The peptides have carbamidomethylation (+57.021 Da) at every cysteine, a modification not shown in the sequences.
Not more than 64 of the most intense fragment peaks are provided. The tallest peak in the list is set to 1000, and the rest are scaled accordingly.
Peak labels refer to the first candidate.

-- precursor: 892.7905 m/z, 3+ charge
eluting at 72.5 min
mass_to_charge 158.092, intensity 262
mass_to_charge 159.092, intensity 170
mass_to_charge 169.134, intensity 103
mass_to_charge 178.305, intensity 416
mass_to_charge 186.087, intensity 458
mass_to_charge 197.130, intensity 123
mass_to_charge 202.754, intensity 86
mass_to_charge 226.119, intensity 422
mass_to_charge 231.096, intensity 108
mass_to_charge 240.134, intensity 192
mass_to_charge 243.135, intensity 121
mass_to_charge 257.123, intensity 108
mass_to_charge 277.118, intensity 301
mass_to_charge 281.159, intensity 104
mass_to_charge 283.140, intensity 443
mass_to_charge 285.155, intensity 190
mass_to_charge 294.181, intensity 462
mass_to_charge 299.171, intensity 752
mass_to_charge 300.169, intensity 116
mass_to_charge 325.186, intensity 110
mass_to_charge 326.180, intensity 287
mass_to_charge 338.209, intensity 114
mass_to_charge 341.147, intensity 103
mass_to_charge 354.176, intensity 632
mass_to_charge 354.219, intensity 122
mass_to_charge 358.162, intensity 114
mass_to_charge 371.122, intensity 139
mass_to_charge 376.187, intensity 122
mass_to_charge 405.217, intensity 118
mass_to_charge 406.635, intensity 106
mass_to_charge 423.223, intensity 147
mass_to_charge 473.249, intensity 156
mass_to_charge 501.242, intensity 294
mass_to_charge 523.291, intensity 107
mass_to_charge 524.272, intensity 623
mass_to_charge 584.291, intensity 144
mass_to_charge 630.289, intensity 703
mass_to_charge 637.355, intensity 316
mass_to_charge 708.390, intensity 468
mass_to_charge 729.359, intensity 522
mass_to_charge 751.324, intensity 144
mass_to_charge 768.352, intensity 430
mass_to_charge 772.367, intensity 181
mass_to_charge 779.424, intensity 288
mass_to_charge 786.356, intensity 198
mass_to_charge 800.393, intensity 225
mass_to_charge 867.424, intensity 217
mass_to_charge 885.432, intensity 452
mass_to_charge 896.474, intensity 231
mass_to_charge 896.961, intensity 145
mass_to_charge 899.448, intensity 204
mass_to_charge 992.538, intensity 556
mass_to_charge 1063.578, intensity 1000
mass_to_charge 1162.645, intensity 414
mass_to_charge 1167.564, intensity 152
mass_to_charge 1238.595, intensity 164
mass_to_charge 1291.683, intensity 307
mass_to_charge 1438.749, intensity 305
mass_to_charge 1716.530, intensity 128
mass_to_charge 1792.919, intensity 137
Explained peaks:
y2 +FK	294.181
y3 +E	423.223
y4 +T	524.272
y5 +L	637.355
y6 +A	708.390
y7 +A	779.424
y9 +VN	992.538
y10 +A	1063.578
y11 +V	1162.645
y12 +E	1291.683
y13 +F	1438.749
y18^2	896.474
b2 +NA	186.087
b3 +I	299.171
b8	786.356
b9 +V	885.432
b13	1167.564
b14 +A	1238.595
y3-H2O	405.217
y10-H2O^2	523.291
b3-H2O	281.159
b8-H2O	768.352
b9-H2O	867.424
a2	158.092
int(VP-CO)	169.134
int(VP)	197.130
int(PGA)	226.119
int(TE)	231.096
int(IE)	243.135
int(NAA)	257.123
int(FE)	277.118
int(PGAG)	283.140
int(AVN)	285.155
int(VPGA)	325.186
int(PGAGA)	354.176
int(IED)	358.162
int(FEV)	376.187
int(PGAGAF)	501.242
ID: NAIEDGSVVPGAGAFEVAVNAALTEFK [confident, 99%]
Modifications: none
Monoisotopic mass: 2675.3443 Da
Precursor mass error: +2.0 ppm
Matched intensity: 72%
Bonds covered: 16 of 26
Order not fixed by the main ion series: N1-A2, E4-V8, P10-G13, V19-N20, F26-K27

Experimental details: Digest: trypsin. The experiment used Orbitrap Fusion Lumos as its mass spectrometer.